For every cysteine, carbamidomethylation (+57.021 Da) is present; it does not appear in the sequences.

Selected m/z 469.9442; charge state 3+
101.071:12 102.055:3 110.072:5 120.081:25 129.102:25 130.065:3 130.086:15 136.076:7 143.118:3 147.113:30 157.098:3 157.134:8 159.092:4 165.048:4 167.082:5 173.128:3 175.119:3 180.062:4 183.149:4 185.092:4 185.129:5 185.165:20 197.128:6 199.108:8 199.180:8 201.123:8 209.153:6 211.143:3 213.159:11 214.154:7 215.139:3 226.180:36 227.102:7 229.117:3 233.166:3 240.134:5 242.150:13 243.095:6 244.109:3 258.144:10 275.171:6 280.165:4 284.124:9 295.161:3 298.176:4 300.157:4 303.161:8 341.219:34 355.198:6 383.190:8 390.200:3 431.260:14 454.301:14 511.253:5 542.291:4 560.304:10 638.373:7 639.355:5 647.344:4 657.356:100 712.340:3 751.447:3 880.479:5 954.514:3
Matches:
1. VLQLPSLPEGVQK (0.99)
Molecular formula: C64H110N16O19
Theoretical neutral mass: 1406.8133 Da
Intensity explained: 67%
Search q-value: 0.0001
Species: Danio rerio
Order not fixed by the main ion series: V1-L2, P5-L7, G10-V11
Interpreted peaks: 101.071 -> imm. Q; 102.055 -> imm. E; 129.102 -> y1-H2O; 130.086 -> y1-NH3; 147.113 -> y1; 157.098 -> int GV; 167.082 -> int PS-H2O; 173.128 -> int SL-CO; 183.149 -> int LP-CO; 185.092 -> int PS; 185.165 -> a2; 199.108 -> int PE-CO; 201.123 -> int SL; 211.143 -> int LP; 213.159 -> b2; 214.154 -> int LQ-CO; 227.102 -> int PE; 242.150 -> int LQ; 258.144 -> y2-NH3; 275.171 -> y2; 280.165 -> int LPS-H2O; 284.124 -> int PEG; 298.176 -> int LPS; 341.219 -> b3; 383.190 -> int PEGV; 431.260 -> y4; 454.301 -> b4; 511.253 -> int PEGVQ; 542.291 -> y5-H2O; 560.304 -> y5; 657.356 -> y6; 954.514 -> y9

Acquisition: The biological source of the sample is Danio rerio. The sample: material: larval heads. Digestion: trypsin. The experiment used Q Exactive as its mass spectrometer. Processing: isotope clusters collapsed and converted to charge 1; other peaks left as measured.